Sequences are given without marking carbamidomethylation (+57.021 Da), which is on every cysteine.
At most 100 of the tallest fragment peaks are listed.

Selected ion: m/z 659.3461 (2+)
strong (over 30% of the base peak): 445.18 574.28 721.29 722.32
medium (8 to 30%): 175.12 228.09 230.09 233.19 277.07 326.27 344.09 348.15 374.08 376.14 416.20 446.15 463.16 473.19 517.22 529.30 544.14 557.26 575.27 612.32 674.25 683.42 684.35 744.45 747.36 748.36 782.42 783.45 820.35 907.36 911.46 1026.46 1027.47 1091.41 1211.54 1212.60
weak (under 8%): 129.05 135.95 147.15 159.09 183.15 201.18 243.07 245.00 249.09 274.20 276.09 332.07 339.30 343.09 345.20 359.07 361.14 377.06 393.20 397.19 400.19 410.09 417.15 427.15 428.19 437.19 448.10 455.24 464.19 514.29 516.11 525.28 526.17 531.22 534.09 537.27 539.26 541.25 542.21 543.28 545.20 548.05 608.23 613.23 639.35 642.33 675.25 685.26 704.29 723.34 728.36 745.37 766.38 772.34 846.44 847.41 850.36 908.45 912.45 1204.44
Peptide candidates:
- LNDEVAM(ox)IAAVR (confidence 90%)
Modified residues: oxidation on M7; Molecular formula: C55H96N16O19S; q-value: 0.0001; Protein match: DUF561 domain-containing protein (Tery_4571, Q10W27); Position in protein: 222-233; Observed mass: 1316.678 Da; Order not fixed by the main ion series: L1-N2
Interpreted peaks:
175.12,y1 +R
274.20,y2 +V
416.20,y4 +AA
529.30,y5 +I
747.36,y7 +AM(ox)
846.44,y8 +V
228.09,b2 +LN
343.09,b3 +D
642.33,b6 +EVA
326.27,b3-NH3
455.24,b4-NH3
772.34,b7-NH3
1026.46,b10-H2O
1027.47,b10-NH3
543.28,a5
748.36,y7 13C

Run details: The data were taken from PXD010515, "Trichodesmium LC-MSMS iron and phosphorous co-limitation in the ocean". The sample derives from Trichodesmium erythraeum IMS101. Sample conditions: strain: IMS101. Protein digestion was performed with trypsin. Instrument: Orbitrap Fusion. Fragment masses are of low resolution, good to about 0.5 m/z.